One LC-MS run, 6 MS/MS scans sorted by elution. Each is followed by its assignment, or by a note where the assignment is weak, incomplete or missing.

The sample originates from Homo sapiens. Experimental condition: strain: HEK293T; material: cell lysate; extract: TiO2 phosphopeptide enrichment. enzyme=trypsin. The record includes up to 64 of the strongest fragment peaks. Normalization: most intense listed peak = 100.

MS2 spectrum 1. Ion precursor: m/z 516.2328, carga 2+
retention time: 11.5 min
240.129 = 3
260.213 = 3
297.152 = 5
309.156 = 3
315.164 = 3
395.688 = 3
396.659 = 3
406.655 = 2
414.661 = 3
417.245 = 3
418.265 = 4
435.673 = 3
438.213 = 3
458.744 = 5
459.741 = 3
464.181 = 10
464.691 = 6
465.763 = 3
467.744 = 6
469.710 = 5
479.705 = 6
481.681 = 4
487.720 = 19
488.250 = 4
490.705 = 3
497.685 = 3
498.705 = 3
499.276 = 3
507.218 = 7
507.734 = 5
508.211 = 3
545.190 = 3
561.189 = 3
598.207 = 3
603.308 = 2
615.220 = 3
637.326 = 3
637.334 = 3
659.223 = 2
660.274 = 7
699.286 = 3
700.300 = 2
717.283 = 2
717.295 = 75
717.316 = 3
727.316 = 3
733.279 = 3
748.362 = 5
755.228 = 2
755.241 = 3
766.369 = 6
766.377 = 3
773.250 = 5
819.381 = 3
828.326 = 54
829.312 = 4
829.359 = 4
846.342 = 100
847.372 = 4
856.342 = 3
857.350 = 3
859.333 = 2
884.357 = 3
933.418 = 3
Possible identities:
1) GKEGY[Phospho]IER (confidence 99%)
Measured neutral mass: 1030.451 Da
Order not fixed by the main ion series: I6-E7
Assignments:
240.129 = 3 ?
260.213 = 3 ?
297.152 = 5 b3-H2O+
309.156 = 3 ?
315.164 = 3 b3+
395.688 = 3 ?
396.659 = 3 ?
406.655 = 2 ?
414.661 = 3 y6-H2O++
417.245 = 3 y3+
418.265 = 4 ?
435.673 = 3 ?
438.213 = 3 ?
458.744 = 5 ?
459.741 = 3 ?
464.181 = 10 ?
464.691 = 6 ?
465.763 = 3 ?
467.744 = 6 ?
469.710 = 5 ?
479.705 = 6 ?
481.681 = 4 ?
487.720 = 19 y7++
488.250 = 4 ?
490.705 = 3 ?
497.685 = 3 ?
498.705 = 3 ?
499.276 = 3 ?
507.218 = 7 parent-H2O++
507.734 = 5 ?
508.211 = 3 ?
545.190 = 3 ?
561.189 = 3 ?
598.207 = 3 ?
603.308 = 2 ?
615.220 = 3 b5+
637.326 = 3 ?
637.334 = 3 ?
659.223 = 2 ?
660.274 = 7 y4+
699.286 = 3 y5-H2O+
700.300 = 2 ?
717.283 = 2 ?
717.295 = 75 y5+
717.316 = 3 ?
727.316 = 3 ?
733.279 = 3 ?
748.362 = 5 ?
755.228 = 2 ?
755.241 = 3 ?
766.369 = 6 ?
766.377 = 3 ?
773.250 = 5 ?
819.381 = 3 ?
828.326 = 54 y6-H2O+
829.312 = 4 y6-NH3+
829.359 = 4 ?
846.342 = 100 y6+
847.372 = 4 ?
856.342 = 3 ?
857.350 = 3 b7+
859.333 = 2 ?
884.357 = 3 ?
933.418 = 3 ?

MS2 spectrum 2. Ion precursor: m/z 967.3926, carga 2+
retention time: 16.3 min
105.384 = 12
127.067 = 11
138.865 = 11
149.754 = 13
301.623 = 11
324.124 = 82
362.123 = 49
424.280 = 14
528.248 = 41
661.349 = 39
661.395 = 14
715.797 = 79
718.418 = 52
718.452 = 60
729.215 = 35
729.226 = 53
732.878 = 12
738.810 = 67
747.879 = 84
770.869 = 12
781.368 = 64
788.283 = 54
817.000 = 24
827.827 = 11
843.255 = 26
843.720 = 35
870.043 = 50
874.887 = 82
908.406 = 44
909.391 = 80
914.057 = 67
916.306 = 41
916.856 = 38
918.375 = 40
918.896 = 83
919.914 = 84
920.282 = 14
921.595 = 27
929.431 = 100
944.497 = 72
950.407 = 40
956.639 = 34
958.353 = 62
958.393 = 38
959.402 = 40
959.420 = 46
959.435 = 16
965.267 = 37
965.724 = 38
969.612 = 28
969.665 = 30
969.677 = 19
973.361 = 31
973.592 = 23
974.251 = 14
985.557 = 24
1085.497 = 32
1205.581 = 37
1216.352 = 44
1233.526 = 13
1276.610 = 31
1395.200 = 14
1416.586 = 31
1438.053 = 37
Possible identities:
1) Y[Phospho]ESGPDGGEEDGTGSLKR (confidence 90%)
Measured neutral mass: 1932.771 Da
Order not fixed by the main ion series: Y1-E2, S3-D6, E9-D11, T13-R18
Assignments:
105.384 = 12 ?
127.067 = 11 ?
138.865 = 11 ?
149.754 = 13 ?
301.623 = 11 ?
324.124 = 82 ?
362.123 = 49 ?
424.280 = 14 ?
528.248 = 41 ?
661.349 = 39 ?
661.395 = 14 y6+
715.797 = 79 ?
718.418 = 52 y7+
718.452 = 60 ?
729.215 = 35 b6+
729.226 = 53 ?
732.878 = 12 ?
738.810 = 67 ?
747.879 = 84 ?
770.869 = 12 ?
781.368 = 64 y16++
788.283 = 54 ?
817.000 = 24 ?
827.827 = 11 ?
843.255 = 26 b8+
843.720 = 35 ?
870.043 = 50 ?
874.887 = 82 ?
908.406 = 44 ?
909.391 = 80 ?
914.057 = 67 ?
916.306 = 41 ?
916.856 = 38 ?
918.375 = 40 ?
918.896 = 83 ?
919.914 = 84 ?
920.282 = 14 ?
921.595 = 27 ?
929.431 = 100 ?
944.497 = 72 y9-H2O+
950.407 = 40 ?
956.639 = 34 ?
958.353 = 62 ?
958.393 = 38 parent-H2O++
959.402 = 40 ?
959.420 = 46 ?
959.435 = 16 ?
965.267 = 37 ?
965.724 = 38 ?
969.612 = 28 ?
969.665 = 30 ?
969.677 = 19 ?
973.361 = 31 ?
973.592 = 23 ?
974.251 = 14 ?
985.557 = 24 ?
1085.497 = 32 ?
1205.581 = 37 y12+
1216.352 = 44 b11+
1233.526 = 13 ?
1276.610 = 31 ?
1395.200 = 14 ?
1416.586 = 31 ?
1438.053 = 37 ?

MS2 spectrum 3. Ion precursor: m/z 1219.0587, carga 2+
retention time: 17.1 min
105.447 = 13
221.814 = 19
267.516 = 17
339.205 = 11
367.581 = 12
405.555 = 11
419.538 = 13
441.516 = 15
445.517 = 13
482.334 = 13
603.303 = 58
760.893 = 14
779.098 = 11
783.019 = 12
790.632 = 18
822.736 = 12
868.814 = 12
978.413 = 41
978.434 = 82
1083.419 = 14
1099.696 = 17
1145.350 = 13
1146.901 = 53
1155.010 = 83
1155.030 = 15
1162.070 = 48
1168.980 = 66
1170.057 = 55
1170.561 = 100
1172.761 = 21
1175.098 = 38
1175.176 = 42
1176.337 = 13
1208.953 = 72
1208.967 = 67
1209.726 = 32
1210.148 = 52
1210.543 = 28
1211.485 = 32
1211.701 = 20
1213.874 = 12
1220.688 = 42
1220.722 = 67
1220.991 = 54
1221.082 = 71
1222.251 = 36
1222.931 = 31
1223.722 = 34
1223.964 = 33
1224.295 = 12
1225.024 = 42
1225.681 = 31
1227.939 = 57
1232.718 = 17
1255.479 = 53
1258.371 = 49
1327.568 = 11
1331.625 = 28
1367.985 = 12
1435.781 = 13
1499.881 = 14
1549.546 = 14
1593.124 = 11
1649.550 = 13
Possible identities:
1) T[Phospho]KPTQAAGPSSPQKPPT[Phospho]PEETK (confidence 50%)
2) another sequence or form (confidence 50%)
Measured neutral mass: 2436.103 Da
Assignments:
105.447 = 13 ?
221.814 = 19 ?
267.516 = 17 ?
339.205 = 11 ?
367.581 = 12 ?
405.555 = 11 ?
419.538 = 13 ?
441.516 = 15 ?
445.517 = 13 ?
482.334 = 13 ?
603.303 = 58 y5+
760.893 = 14 ?
779.098 = 11 ?
783.019 = 12 ?
790.632 = 18 ?
822.736 = 12 ?
868.814 = 12 ?
978.413 = 41 y8+
978.434 = 82 ?
1083.419 = 14 ?
1099.696 = 17 ?
1145.350 = 13 ?
1146.901 = 53 ?
1155.010 = 83 ?
1155.030 = 15 ?
1162.070 = 48 ?
1168.980 = 66 ?
1170.057 = 55 parent-H3PO4++
1170.561 = 100 parent-H3PO4++ M+1
1172.761 = 21 ?
1175.098 = 38 ?
1175.176 = 42 ?
1176.337 = 13 ?
1208.953 = 72 ?
1208.967 = 67 ?
1209.726 = 32 ?
1210.148 = 52 ?
1210.543 = 28 parent-NH3++
1211.485 = 32 ?
1211.701 = 20 ?
1213.874 = 12 ?
1220.688 = 42 ?
1220.722 = 67 ?
1220.991 = 54 ?
1221.082 = 71 ?
1222.251 = 36 ?
1222.931 = 31 ?
1223.722 = 34 ?
1223.964 = 33 ?
1224.295 = 12 ?
1225.024 = 42 ?
1225.681 = 31 ?
1227.939 = 57 ?
1232.718 = 17 ?
1255.479 = 53 ?
1258.371 = 49 ?
1327.568 = 11 ?
1331.625 = 28 b13+
1367.985 = 12 ?
1435.781 = 13 ?
1499.881 = 14 ?
1549.546 = 14 ?
1593.124 = 11 ?
1649.550 = 13 ?

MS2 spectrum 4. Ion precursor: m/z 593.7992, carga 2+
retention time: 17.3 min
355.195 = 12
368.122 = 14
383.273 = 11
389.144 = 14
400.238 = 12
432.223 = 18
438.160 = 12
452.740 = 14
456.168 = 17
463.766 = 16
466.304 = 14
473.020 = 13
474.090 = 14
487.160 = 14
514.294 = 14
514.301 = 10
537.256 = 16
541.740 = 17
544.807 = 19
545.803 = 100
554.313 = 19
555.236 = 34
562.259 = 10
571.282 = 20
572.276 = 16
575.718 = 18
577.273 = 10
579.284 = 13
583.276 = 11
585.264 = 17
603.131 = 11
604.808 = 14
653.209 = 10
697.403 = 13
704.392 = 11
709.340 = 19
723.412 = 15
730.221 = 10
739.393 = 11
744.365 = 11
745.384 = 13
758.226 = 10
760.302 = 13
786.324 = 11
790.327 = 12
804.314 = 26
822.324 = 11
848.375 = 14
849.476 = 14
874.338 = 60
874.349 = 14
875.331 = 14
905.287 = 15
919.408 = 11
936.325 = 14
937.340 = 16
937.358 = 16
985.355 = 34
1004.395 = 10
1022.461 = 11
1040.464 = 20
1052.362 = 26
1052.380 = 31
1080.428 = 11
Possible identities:
1) ILRPSEY[Phospho]TK (confidence 85%)
2) another sequence or form (confidence 15%)
Measured neutral mass: 1185.584 Da
Order not fixed by the main ion series: L2-R3, P4-T8
Assignments:
355.195 = 12 ?
368.122 = 14 ?
383.273 = 11 b3+
389.144 = 14 ?
400.238 = 12 ?
432.223 = 18 ?
438.160 = 12 ?
452.740 = 14 ?
456.168 = 17 ?
463.766 = 16 ?
466.304 = 14 ?
473.020 = 13 ?
474.090 = 14 ?
487.160 = 14 ?
514.294 = 14 ?
514.301 = 10 ?
537.256 = 16 y8++
541.740 = 17 ?
544.807 = 19 parent-H3PO4++
545.803 = 100 ?
554.313 = 19 ?
555.236 = 34 ?
562.259 = 10 ?
571.282 = 20 ?
572.276 = 16 ?
575.718 = 18 ?
577.273 = 10 ?
579.284 = 13 ?
583.276 = 11 ?
585.264 = 17 ?
603.131 = 11 ?
604.808 = 14 ?
653.209 = 10 ?
697.403 = 13 ?
704.392 = 11 ?
709.340 = 19 ?
723.412 = 15 ?
730.221 = 10 ?
739.393 = 11 ?
744.365 = 11 ?
745.384 = 13 ?
758.226 = 10 ?
760.302 = 13 ?
786.324 = 11 ?
790.327 = 12 ?
804.314 = 26 y6+
822.324 = 11 ?
848.375 = 14 ?
849.476 = 14 ?
874.338 = 60 ?
874.349 = 14 ?
875.331 = 14 ?
905.287 = 15 ?
919.408 = 11 ?
936.325 = 14 ?
937.340 = 16 ?
937.358 = 16 ?
985.355 = 34 ?
1004.395 = 10 ?
1022.461 = 11 b8-H2O+
1040.464 = 20 b8+
1052.362 = 26 ?
1052.380 = 31 ?
1080.428 = 11 ?

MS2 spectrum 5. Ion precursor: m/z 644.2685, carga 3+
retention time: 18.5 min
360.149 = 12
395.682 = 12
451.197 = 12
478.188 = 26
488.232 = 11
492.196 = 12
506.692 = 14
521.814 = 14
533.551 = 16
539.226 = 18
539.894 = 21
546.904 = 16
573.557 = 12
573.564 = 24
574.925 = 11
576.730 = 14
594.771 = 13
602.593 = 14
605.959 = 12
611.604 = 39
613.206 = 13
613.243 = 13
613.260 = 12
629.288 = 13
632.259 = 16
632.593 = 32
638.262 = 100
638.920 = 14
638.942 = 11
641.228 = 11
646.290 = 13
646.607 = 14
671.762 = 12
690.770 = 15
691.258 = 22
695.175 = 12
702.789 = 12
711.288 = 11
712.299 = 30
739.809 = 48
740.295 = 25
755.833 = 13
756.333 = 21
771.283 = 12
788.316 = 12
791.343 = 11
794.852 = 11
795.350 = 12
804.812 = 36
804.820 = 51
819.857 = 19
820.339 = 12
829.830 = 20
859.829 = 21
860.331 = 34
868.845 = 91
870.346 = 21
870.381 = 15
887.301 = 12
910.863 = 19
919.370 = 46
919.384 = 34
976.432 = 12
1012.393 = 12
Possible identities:
1) EWHGPPSQGPSY[Phospho]HDTR (confidence 90%)
Measured neutral mass: 1929.784 Da
Order not fixed by the main ion series: E1-W2, P5-S7, P10-S11, Y12-R16
Assignments:
360.149 = 12 ?
395.682 = 12 ?
451.197 = 12 b8-H2O++
478.188 = 26 y7++
488.232 = 11 ?
492.196 = 12 b4-H2O+
506.692 = 14 y8++
521.814 = 14 ?
533.551 = 16 ?
539.226 = 18 y14+++
539.894 = 21 ?
546.904 = 16 ?
573.557 = 12 ?
573.564 = 24 ?
574.925 = 11 ?
576.730 = 14 ?
594.771 = 13 ?
602.593 = 14 ?
605.959 = 12 ?
611.604 = 39 parent-H3PO4+++
613.206 = 13 ?
613.243 = 13 ?
613.260 = 12 ?
629.288 = 13 ?
632.259 = 16 ?
632.593 = 32 ?
638.262 = 100 parent-H2O+++
638.920 = 14 ?
638.942 = 11 ?
641.228 = 11 ?
646.290 = 13 ?
646.607 = 14 ?
671.762 = 12 ?
690.770 = 15 ?
691.258 = 22 ?
695.175 = 12 ?
702.789 = 12 y12-NH3++
711.288 = 11 y12++
712.299 = 30 ?
739.809 = 48 y13++
740.295 = 25 ?
755.833 = 13 ?
756.333 = 21 ?
771.283 = 12 y5+
788.316 = 12 ?
791.343 = 11 b7+
794.852 = 11 ?
795.350 = 12 ?
804.812 = 36 ?
804.820 = 51 ?
819.857 = 19 ?
820.339 = 12 ?
829.830 = 20 ?
859.829 = 21 ?
860.331 = 34 ?
868.845 = 91 ?
870.346 = 21 ?
870.381 = 15 ?
887.301 = 12 ?
910.863 = 19 ?
919.370 = 46 ?
919.384 = 34 ?
976.432 = 12 b9+
1012.393 = 12 y8+

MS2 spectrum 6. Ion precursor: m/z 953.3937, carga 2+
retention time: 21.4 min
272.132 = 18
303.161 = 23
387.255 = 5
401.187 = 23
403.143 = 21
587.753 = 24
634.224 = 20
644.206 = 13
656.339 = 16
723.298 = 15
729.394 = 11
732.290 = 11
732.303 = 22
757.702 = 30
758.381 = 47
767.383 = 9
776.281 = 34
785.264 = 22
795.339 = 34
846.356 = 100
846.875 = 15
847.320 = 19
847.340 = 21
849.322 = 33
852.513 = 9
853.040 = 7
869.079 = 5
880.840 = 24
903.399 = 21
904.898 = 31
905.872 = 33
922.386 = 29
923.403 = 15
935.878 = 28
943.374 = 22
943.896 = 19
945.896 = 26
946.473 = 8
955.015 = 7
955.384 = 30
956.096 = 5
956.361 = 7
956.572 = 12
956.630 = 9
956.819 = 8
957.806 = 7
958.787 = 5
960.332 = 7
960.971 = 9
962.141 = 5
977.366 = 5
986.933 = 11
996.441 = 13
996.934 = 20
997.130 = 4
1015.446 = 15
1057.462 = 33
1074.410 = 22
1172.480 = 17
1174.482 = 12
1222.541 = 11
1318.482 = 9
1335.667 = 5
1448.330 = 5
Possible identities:
1) GGSDDSSKDPIDVNY[Phospho]EK (confidence 90%)
Measured neutral mass: 1904.773 Da
Order not fixed by the main ion series: G1-D4, D5-K8, P10-I11, V13-K17
Assignments:
272.132 = 18 ?
303.161 = 23 ?
387.255 = 5 ?
401.187 = 23 ?
403.143 = 21 ?
587.753 = 24 b12++
634.224 = 20 ?
644.206 = 13 ?
656.339 = 16 ?
723.298 = 15 ?
729.394 = 11 ?
732.290 = 11 y5+
732.303 = 22 ?
757.702 = 30 ?
758.381 = 47 ?
767.383 = 9 ?
776.281 = 34 ?
785.264 = 22 ?
795.339 = 34 y13++
846.356 = 100 ?
846.875 = 15 ?
847.320 = 19 y6+
847.340 = 21 ?
849.322 = 33 b9+
852.513 = 9 ?
853.040 = 7 ?
869.079 = 5 ?
880.840 = 24 ?
903.399 = 21 ?
904.898 = 31 ?
905.872 = 33 ?
922.386 = 29 ?
923.403 = 15 ?
935.878 = 28 ?
943.374 = 22 y7-NH3+
943.896 = 19 ?
945.896 = 26 ?
946.473 = 8 ?
955.015 = 7 ?
955.384 = 30 ?
956.096 = 5 ?
956.361 = 7 ?
956.572 = 12 ?
956.630 = 9 ?
956.819 = 8 ?
957.806 = 7 ?
958.787 = 5 ?
960.332 = 7 ?
960.971 = 9 ?
962.141 = 5 ?
977.366 = 5 ?
986.933 = 11 ?
996.441 = 13 ?
996.934 = 20 ?
997.130 = 4 ?
1015.446 = 15 ?
1057.462 = 33 y8+
1074.410 = 22 ?
1172.480 = 17 y9+
1174.482 = 12 b12+
1222.541 = 11 ?
1318.482 = 9 ?
1335.667 = 5 ?
1448.330 = 5 ?